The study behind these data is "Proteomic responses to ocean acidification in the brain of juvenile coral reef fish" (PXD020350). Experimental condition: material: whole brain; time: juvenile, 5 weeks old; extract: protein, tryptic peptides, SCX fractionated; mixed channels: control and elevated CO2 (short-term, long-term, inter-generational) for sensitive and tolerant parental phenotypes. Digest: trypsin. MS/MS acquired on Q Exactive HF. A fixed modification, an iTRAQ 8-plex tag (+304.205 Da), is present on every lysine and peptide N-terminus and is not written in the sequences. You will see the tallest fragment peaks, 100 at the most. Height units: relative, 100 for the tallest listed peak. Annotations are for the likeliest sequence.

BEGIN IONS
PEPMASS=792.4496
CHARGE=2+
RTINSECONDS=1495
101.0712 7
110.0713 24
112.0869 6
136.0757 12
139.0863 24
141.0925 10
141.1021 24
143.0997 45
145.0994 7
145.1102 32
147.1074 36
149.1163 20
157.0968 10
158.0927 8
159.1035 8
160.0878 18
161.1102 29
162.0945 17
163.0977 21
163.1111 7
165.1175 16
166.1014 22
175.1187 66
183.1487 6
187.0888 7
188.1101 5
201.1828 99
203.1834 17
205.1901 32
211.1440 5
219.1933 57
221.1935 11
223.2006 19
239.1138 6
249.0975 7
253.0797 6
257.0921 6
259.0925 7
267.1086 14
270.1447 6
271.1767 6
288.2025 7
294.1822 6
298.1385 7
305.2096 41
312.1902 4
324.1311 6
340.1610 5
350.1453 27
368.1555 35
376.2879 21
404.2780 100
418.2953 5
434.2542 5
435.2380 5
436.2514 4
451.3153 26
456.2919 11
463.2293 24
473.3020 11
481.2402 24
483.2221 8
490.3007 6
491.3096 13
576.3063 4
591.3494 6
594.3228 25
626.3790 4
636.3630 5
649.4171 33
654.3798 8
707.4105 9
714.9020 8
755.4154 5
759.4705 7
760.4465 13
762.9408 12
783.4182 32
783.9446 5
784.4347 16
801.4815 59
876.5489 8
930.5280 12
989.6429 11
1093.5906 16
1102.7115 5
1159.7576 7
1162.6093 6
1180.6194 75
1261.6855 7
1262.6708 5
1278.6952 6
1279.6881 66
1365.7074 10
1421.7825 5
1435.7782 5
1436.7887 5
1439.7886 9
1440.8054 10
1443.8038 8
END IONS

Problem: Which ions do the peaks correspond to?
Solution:
175.1187: y(1)
288.2025: y(2)
490.3007: y(4)
591.3494: y(5)
801.4815: y(7)
930.5280: y(8)
1093.5906: y(9)
1180.6194: y(10)
404.2780: b(1)
491.3096: b(2)
654.3798: b(3)
783.4182: b(4)
158.0927: y(1)-17
271.1767: y(2)-17
1162.6093: y(10)-18
473.3020: b(2)-18
636.3630: b(3)-18
1278.6952: b(9)-18
376.2879: a(1)
626.3790: a(3)
783.9446: parent-17^2
294.1822: int(PIT-18)
312.1902: int(PIT)
112.0869: imm. R-17
136.0757: imm. Y
305.2096: cleaved tag

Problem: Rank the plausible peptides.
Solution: VSYEPITTTLR [0.99]

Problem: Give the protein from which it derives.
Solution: Sodium channel protein (A0A3Q1FP53), residues 1890 to 1900; the same sequence is also encoded elsewhere (other genes: 5).